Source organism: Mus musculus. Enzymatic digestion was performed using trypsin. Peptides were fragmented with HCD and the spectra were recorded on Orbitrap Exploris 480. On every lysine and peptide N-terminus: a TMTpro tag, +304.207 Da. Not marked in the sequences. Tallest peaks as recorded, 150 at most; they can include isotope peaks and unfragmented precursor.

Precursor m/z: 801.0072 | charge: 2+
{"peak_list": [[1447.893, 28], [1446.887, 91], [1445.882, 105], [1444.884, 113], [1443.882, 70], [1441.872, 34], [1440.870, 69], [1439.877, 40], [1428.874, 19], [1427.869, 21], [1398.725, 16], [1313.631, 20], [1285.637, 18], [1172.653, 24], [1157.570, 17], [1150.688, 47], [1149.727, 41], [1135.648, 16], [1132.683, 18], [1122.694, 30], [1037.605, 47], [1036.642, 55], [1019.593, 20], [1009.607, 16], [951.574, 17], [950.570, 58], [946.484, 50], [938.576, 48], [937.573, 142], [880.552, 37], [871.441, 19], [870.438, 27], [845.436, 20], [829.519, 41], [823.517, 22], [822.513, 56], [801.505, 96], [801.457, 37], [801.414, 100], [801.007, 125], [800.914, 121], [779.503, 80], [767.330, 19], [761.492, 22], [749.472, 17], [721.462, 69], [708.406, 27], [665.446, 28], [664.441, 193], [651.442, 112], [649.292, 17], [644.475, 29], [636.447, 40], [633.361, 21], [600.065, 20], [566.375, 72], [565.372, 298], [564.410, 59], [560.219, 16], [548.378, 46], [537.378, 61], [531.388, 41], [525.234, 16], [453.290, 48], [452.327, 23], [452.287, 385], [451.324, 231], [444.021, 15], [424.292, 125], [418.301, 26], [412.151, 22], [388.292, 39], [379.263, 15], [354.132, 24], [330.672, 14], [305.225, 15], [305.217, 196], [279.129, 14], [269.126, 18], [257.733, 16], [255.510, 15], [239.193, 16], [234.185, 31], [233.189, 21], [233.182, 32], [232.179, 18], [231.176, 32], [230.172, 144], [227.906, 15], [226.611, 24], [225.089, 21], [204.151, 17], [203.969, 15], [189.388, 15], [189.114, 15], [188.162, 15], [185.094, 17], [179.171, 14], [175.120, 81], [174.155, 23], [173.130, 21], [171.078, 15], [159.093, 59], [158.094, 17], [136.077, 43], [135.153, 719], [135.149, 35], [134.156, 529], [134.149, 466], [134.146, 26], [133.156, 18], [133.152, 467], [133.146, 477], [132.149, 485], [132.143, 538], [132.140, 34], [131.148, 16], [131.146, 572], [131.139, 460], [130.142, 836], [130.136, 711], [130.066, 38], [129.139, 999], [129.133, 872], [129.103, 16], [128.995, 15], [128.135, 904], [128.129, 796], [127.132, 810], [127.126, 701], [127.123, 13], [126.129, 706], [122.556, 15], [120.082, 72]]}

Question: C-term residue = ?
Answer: Lysine, written K.

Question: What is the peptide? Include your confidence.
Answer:
1. FLVGTQSLK: confident, 99%

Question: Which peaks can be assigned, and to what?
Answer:
* 120.082 = F immonium
* 126.129 = reporter
* 127.123 = reporter
* 127.126 = reporter
* 127.132 = reporter
* 128.129 = reporter
* 128.135 = reporter
* 129.133 = reporter
* 129.139 = reporter
* 130.136 = reporter
* 130.142 = reporter
* 131.139 = reporter
* 131.146 = reporter
* 131.148 = reporter
* 132.140 = reporter
* 132.143 = reporter
* 132.149 = reporter
* 133.146 = reporter
* 133.152 = reporter
* 133.156 = reporter
* 134.146 = reporter
* 134.149 = reporter
* 134.156 = reporter
* 135.149 = reporter
* 135.153 = reporter
* 305.217 = whole tag
* 424.292 = a1
* 451.324 = y1
* 452.287 = b1
* 452.327 = y1 isotope
* 453.290 = b1 isotope
* 537.378 = a2
* 564.410 = y2
* 565.372 = b2
* 566.375 = b2 isotope
* 636.447 = a3
* 651.442 = y3
* 664.441 = b3
* 665.446 = b3 isotope
* 721.462 = b4
* 761.492 = y4-H2O
* 779.503 = y4
* 801.007 = parent^2+
* 801.505 = parent^2+ isotope
* 822.513 = b5
* 823.517 = b5 isotope
* 880.552 = y5
* 937.573 = y6
* 938.576 = y6 isotope
* 950.570 = b6
* 951.574 = b6 isotope
* 1009.607 = a7
* 1019.593 = b7-H2O
* 1036.642 = y7
* 1037.605 = b7
* 1122.694 = a8
* 1132.683 = b8-H2O
* 1149.727 = y8
* 1150.688 = b8

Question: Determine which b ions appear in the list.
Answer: b1, b2, b3, b4, b5, b6, b7 and b8.

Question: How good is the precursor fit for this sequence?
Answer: +9.6 ppm, based on a calculated m/z of 800.9995.

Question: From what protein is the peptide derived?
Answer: EARP and GARP complex-interacting protein 1 (Eipr1, Q8K0G5), residues 30 to 38.

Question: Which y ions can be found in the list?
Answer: y1, y2, y3, y4, y5, y6, y7 and y8.